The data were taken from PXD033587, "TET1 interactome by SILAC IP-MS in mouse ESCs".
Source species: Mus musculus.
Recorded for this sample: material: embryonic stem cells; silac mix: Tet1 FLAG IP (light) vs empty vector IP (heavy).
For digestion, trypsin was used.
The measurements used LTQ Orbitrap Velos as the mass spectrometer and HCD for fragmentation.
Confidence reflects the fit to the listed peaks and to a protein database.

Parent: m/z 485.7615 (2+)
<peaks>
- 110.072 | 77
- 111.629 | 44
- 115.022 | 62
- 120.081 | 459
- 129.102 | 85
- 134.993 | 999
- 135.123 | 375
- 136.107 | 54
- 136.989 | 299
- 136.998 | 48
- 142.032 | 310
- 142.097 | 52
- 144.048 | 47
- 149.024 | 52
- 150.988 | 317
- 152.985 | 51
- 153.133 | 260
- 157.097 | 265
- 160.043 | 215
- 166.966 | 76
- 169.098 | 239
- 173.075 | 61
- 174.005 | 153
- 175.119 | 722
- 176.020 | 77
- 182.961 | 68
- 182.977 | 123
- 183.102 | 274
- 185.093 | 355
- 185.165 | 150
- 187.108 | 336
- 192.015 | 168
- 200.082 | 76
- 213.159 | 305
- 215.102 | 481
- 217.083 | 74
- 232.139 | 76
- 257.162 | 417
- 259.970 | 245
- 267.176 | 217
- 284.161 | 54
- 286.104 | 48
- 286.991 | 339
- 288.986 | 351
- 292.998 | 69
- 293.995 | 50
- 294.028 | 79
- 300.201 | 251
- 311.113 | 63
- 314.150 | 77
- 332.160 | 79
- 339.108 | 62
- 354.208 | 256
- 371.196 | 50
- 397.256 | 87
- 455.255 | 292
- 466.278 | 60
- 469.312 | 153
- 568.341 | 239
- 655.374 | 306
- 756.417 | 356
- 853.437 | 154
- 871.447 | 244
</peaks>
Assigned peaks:
| m/z | ion |
|---|---|
| 153.133 | y1 |
| 267.176 | y2 |
| 354.208 | y3 |
| 455.255 | y4 |
| 568.341 | y5 |
| 655.374 | y6 |
| 756.417 | y7 |
| 871.447 | y8 |
| 215.102 | b2 |
| 135.123 | y1-18 |
| 136.107 | y1-17 |
| 853.437 | y8-18 |
| 187.108 | a2 |
Interpretation: VDTSLTSNK[+6.0201] - almost certain, 99%
Modified residues: a heavy SILAC label on K9
Chemical formula: C33[13C]6H69N11O17
Monoisotopic mass: 969.5074 Da
Protein: Kinesin-like protein KIF20B (Kif20b, Q80WE4)
Location: 754-762
Measured neutral mass: 969.508 Da
Order taken from the database: none